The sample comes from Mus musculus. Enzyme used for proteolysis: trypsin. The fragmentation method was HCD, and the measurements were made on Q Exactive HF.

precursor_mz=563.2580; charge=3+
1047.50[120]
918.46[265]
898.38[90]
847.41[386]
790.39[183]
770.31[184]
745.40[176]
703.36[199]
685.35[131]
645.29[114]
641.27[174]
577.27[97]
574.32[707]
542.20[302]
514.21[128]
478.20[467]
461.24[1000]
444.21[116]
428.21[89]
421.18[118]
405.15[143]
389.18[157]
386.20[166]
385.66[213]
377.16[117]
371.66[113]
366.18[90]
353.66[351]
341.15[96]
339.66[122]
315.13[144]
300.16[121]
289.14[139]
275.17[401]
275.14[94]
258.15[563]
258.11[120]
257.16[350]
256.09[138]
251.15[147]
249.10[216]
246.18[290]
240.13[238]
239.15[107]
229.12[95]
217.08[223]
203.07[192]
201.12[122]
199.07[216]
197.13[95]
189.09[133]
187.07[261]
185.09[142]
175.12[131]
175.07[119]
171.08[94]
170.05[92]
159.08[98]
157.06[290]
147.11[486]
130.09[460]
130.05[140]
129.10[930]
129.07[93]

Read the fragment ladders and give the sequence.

With m/z 563.2580 and charge 3+, the precursor has a neutral mass of 1686.752 Da.

Starting from water plus a proton (19.018), the y series reads from the C-terminus:
y1 147.11: +128.09 = K
y2 275.17: +128.06 = Q
y(n) 461.24: +186.07 = possibly W, or A + D, or E + G
y(n) 574.32: +113.08 = L/I
y(n) 703.36: +129.04 = E
y(n) 790.39: +87.03 = S
y(n) 847.41: +57.02 = G
y(n) 918.46: +71.05 = A
y(n) 1047.50: +129.04 = E
Going from the last y ion to the whole peptide (MH+): 640.26 = a gap of unknown composition

Starting from a proton (1.007), the b series reads from the N-terminus:
b(n) 405.15: +404.14 = a gap of unknown composition
b(n) 542.20: +137.05 = H
b(n) 641.27: +99.07 = V
b(n) 770.31: +129.04 = E
b(n) 898.38: +128.07 = possibly Q, or A + G

Putting the steps together: [404.14 Da]HVEAGSEL[186.07 Da]QK. This is not a full sequence. Leu and Ile weigh the same, so both are written L.

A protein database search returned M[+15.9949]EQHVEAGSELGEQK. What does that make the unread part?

404.14: M[+15.9949]EQ, 404.137 by calculation
186.07: GE, 186.064 by calculation
Whole peptide: calculated 1686.752 Da, measured 1686.752.

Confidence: 99%
Peaks accounted for: 147.11 -> y1; 275.17 -> y2; 461.24 -> y4; 574.32 -> y5; 703.36 -> y6; 790.39 -> y7; 847.41 -> y8; 918.46 -> y9; 1047.50 -> y10; 405.15 -> b3; 542.20 -> b4; 641.27 -> b5; 770.31 -> b6; 385.66 -> b6^2; 421.18 -> b7^2; 898.38 -> b8; 129.10 -> y1-H2O; 130.09 -> y1-NH3; 257.16 -> y2-H2O; 258.15 -> y2-NH3; 386.20 -> y3-H2O; 444.21 -> y4-NH3; 685.35 -> y6-H2O; 341.15 -> b3-CH4SO; 478.20 -> b4-CH4SO; 577.27 -> b5-CH4SO; 514.21 -> a4; 129.07 -> int. AG; 159.08 -> int. GE-CO; 187.07 -> int. GE; 189.09 -> int. SE-CO; 199.07 -> int. SE-H2O; 201.12 -> int. VE-CO; 217.08 -> int. SE; 229.12 -> int. VE; 258.11 -> int. EQ; 300.16 -> int. VEA; 315.13 -> int. GEQ; 366.18 -> int. HVE; 428.21 -> int. LGEQ